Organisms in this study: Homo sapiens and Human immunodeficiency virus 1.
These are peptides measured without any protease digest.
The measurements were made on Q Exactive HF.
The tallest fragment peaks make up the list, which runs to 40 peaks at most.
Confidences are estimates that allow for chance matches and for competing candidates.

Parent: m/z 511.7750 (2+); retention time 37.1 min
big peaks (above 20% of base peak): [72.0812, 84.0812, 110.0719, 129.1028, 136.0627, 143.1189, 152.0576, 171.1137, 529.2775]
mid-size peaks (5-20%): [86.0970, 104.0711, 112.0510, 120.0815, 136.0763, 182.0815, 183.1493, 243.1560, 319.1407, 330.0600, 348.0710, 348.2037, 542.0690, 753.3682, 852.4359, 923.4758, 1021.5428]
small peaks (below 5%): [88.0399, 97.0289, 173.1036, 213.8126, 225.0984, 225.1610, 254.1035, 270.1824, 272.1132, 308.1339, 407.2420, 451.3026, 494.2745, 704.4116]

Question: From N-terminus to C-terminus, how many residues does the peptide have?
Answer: 9 residues long.

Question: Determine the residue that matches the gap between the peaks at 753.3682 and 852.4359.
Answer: Here the gap is 99.0677, a match for valine (V) with its residue mass of 99.0684.

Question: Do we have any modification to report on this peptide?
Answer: No, none.

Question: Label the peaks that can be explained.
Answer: 182.0815 = y(1) +Y | 319.1407 = y(2) +H | 529.2775 = y(4) +PL | 753.3682 = y(6) +SH | 852.4359 = y(7) +V | 923.4758 = y(8) +A | 171.1137 = b(2) +VA | 270.1824 = b(3) +V | 494.2745 = b(5) +SH | 704.4116 = b(7) +PL | 143.1189 = a(2) | 225.0984 = internal SH | 348.2037 = internal HPL | 72.0812 = imm V | 86.0970 = imm L/I | 110.0719 = imm H | 136.0763 = imm Y

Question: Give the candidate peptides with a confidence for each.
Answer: VAVSHPLHY [0.99]

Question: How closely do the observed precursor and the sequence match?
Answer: Error in ppm: +0.9 (calculated m/z 511.7745).

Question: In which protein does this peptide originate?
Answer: Olfactory receptor 2V1 (OR2V1, Q8NHB1, Homo sapiens), residues 125 to 133.

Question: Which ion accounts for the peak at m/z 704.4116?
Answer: m/z 704.4116 is assigned as b(7), that is, the first 7 residues (VAVSHPL), charge 1+.